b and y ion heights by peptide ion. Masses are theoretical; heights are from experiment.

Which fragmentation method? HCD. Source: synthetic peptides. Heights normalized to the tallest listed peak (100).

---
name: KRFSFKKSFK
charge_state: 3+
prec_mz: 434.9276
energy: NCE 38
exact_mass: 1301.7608
mz_array: [147.113,216.640,260.156,285.203,294.181,381.213,397.737,432.272,436.255,461.785,505.301,509.308,519.304,587.840,637.403,666.372,794.467,922.562]
intensity_array: [100,5,5,30,45,90,15,10,5,10,10,55,25,5,20,65,80,10]
label: ["y(1)","b(3)++","b(4)++","b(2)","y(2)","y(3)","b(6)++","b(3)","y(7)++","b(7)++","b(8)++","y(4)","b(4)","y(9)++","y(5)","b(5)","b(6)","b(7)"]

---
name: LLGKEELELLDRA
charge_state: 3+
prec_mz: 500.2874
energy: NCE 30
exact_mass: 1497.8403
mz_array: [227.175,237.637,246.156,294.179,361.183,392.234,456.755,474.267,541.334,587.351,608.333,636.843,670.377,693.385,716.394,783.461,829.478,912.504,958.520,1025.588,1087.563]
intensity_array: [25,6,17,4,39,2,4,85,6,81,10,100,24,52,39,13,15,28,16,4,25]
label: ["b(2)","y(4)++","y(2)","y(5)++","y(3)","b(7)++","b(8)++","y(4)","b(5)","y(5)","y(10)++","y(11)++","b(6)","y(12)++","y(6)","b(7)","y(7)","b(8)","y(8)","b(9)","y(9)"]

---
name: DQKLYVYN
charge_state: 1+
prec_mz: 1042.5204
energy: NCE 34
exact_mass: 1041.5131
mz_array: [133.061,244.093,296.124,372.188,395.193,485.272,558.256,648.335,747.404,799.435,910.467,927.493]
intensity_array: [16,65,22,32,3,100,2,48,23,5,6,2]
label: ["y(1)","b(2)","y(2)","b(3)","y(3)","b(4)","y(4)","b(5)","b(6)","y(6)","b(7)","y(7)"]

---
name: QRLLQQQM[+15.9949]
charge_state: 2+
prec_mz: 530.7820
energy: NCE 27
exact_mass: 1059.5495
mz_array: [166.053,285.167,294.112,384.230,398.251,422.170,448.259,511.335,550.229,639.394,767.452,895.511]
intensity_array: [100,13,20,7,7,7,7,47,7,53,47,33]
label: ["y(1)","b(2)","y(2)","b(6)++","b(3)","y(3)","b(7)++","b(4)","y(4)","b(5)","b(6)","b(7)"]

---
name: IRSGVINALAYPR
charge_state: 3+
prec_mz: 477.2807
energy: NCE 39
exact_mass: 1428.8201
mz_array: [175.119,270.192,272.172,357.224,370.724,406.243,414.246,435.235,506.272,513.314,619.356,626.398,690.393,740.441,804.436,811.478]
intensity_array: [16,3,24,1,2,4,8,25,100,62,30,24,14,28,9,15]
label: ["y(1)","b(2)","y(2)","b(3)","b(7)++","b(8)++","b(4)","y(3)","y(4)","b(5)","y(5)","b(6)","y(6)","b(7)","y(7)","b(8)"]

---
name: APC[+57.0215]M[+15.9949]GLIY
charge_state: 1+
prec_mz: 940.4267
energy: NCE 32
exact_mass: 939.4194
mz_array: [169.097,182.081,329.128,476.163,533.185,646.269,759.353,869.390]
intensity_array: [13,4,39,31,35,100,39,14]
label: ["b(2)","y(1)","b(3)","b(4)","b(5)","b(6)","b(7)","y(7)"]

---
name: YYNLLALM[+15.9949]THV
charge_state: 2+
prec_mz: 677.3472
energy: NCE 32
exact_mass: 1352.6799
mz_array: [118.086,255.145,327.134,356.193,441.177,503.228,554.261,616.312,667.345,687.349,800.433,913.518,1027.560,1190.624]
intensity_array: [1,43,67,34,100,27,18,44,3,88,76,25,43,4]
label: ["y(1)","y(2)","b(2)","y(3)","b(3)","y(4)","b(4)","y(5)","b(5)","y(6)","y(7)","y(8)","y(9)","y(10)"]

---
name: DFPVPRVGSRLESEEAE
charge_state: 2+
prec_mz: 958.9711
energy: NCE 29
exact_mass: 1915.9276
mz_array: [148.060,360.155,556.304,677.367,729.863,785.405,827.923,849.926,885.444,901.458]
intensity_array: [1,2,1,3,3,2,6,5,3,100]
label: ["y(1)","b(3)","b(10)++","b(12)++","y(13)++","b(14)++","y(15)++","b(15)++","b(16)++","y(16)++"]

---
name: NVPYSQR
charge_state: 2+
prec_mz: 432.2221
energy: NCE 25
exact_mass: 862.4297
mz_array: [175.119,214.119,325.666,390.210,553.273,650.326]
intensity_array: [2,13,65,6,8,100]
label: ["y(1)","b(2)","y(5)++","y(3)","y(4)","y(5)"]

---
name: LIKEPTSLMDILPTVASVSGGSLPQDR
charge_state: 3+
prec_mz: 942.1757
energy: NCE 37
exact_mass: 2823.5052
mz_array: [175.119,227.175,290.146,355.270,441.768,484.313,515.257,564.802,621.344,628.341,682.413,715.373,769.445,772.395,829.416,882.529,916.448,1013.570,1015.517,1102.549,1128.597,1173.586,1241.681,1272.654,1354.765,1373.702,1470.755,1583.839]
intensity_array: [43,10,3,3,2,13,48,8,2,10,3,9,4,17,47,6,100,3,33,37,31,32,12,7,11,5,28,2]
label: ["y(1)","b(2)","y(2)","b(3)","b(8)++","b(4)","y(4)","b(10)++","b(11)++","y(5)","b(6)","y(6)","b(7)","y(7)","y(8)","b(8)","y(9)","b(9)","y(10)","y(11)","b(10)","y(12)","b(11)","y(13)","b(12)","y(14)","y(15)","y(16)"]

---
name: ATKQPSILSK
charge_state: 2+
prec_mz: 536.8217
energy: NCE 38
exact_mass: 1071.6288
mz_array: [147.113,173.092,234.145,301.187,322.703,347.229,429.246,450.779,460.313,501.303,547.345,613.330,644.398,726.414,772.456,900.551]
intensity_array: [23,10,47,8,1,35,32,4,9,2,11,3,100,4,8,8]
label: ["y(1)","b(2)","y(2)","b(3)","y(6)++","y(3)","b(4)","y(8)++","y(4)","y(9)++","y(5)","b(6)","y(6)","b(7)","y(7)","y(8)"]

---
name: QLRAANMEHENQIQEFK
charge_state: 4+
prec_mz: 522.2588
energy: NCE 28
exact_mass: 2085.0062
mz_array: [147.113,242.150,294.181,332.687,423.224,432.203,469.288,474.890,518.259,526.259,540.325,551.282,586.788,590.780,615.628,647.307,647.802,651.310,653.323,664.366,711.831,716.830,768.373,773.851,792.425,832.402,906.468,914.451,1035.510]
intensity_array: [14,1,42,4,16,8,1,4,100,5,4,70,6,6,8,4,55,5,14,25,53,6,9,6,5,1,9,4,5]
label: ["y(1)","b(2)","y(2)","y(5)++","y(3)","b(11)+++","b(4)","b(12)+++","y(8)++","b(9)++","b(5)","y(4)","y(9)++","b(10)++","y(15)+++","b(16)+++","b(11)++","y(10)++","y(16)+++","y(5)","b(12)++","y(11)++","b(13)++","y(12)++","y(6)","b(14)++","y(7)","b(8)","y(8)"]

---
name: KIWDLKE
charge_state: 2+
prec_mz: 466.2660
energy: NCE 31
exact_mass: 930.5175
mz_array: [148.060,242.186,276.155,389.239,428.266,504.266,543.293,656.377,690.346,803.430]
intensity_array: [50,63,79,54,17,21,54,29,100,25]
label: ["y(1)","b(2)","y(2)","y(3)","b(3)","y(4)","b(4)","b(5)","y(5)","y(6)"]

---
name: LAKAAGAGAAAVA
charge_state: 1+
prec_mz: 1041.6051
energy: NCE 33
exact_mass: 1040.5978
mz_array: [185.128,189.123,260.160,313.223,384.261,455.298,512.319,530.293,583.356,587.315,640.378,658.352,711.415,729.389,782.452,853.489,857.484,928.521,952.557]
intensity_array: [7,2,2,13,58,59,38,2,83,8,45,9,91,4,97,100,19,3,89]
label: ["b(2)","y(2)","y(3)","b(3)","b(4)","b(5)","b(6)","y(7)","b(7)","y(8)","b(8)","y(9)","b(9)","y(10)","b(10)","b(11)","y(11)","y(12)","b(12)"]